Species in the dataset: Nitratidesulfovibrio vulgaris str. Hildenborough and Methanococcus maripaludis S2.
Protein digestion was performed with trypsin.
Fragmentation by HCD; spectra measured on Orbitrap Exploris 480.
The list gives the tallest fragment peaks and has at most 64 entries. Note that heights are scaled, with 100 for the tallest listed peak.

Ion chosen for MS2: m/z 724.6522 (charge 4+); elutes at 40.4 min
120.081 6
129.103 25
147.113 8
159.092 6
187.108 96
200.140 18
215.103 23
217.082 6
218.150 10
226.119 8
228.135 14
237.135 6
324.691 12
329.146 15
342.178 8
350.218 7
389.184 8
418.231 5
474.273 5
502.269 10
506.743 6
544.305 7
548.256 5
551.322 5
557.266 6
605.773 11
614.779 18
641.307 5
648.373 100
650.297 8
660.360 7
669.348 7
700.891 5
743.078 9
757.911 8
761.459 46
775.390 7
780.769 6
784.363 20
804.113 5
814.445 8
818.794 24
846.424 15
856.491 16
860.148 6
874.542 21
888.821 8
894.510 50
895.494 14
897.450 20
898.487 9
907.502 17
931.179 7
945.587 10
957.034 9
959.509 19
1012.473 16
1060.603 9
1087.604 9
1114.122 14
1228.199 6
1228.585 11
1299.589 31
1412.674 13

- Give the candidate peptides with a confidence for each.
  {"DVNINIGEKVSVLNAEIKLADIEAEAK": "confident"}

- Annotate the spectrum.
  187.108 a2+, 894.510 y25+++, 129.103 y1-H2O+, 818.794 y23+++, 215.103 b2+, 959.509 y9+, 200.140 y2-H2O+, 907.502 y17++, 856.491 y24+++, 846.424 y8+, 329.146 b3+, 1114.122 y21++, 228.135 int(NI), 218.150 y2+, 1087.604 y10+, 898.487 y17-H2O++, 743.078 y21+++, 957.034 y18++, 342.178 int(NIN), 814.445 y15++, 757.911 y14++, 147.113 y1+, 775.390 y7+, 660.360 y6+, 544.305 y10++, 669.348 b6+, 780.769 y22+++, 418.231 y4+, 700.891 y13++
Probably mixed in: VHLFGDDIDTDAIIPGAYLK (3+, m/z 725.05): 237.135 b2+, 350.218 b3+, 551.322 y5+, 648.373 y6+, 761.459 y7+, 784.363 b7+, 874.542 y8+, 897.450 b8+, 1012.473 b9+, 1060.603 y10+, 1299.589 b12+, 1412.674 b13+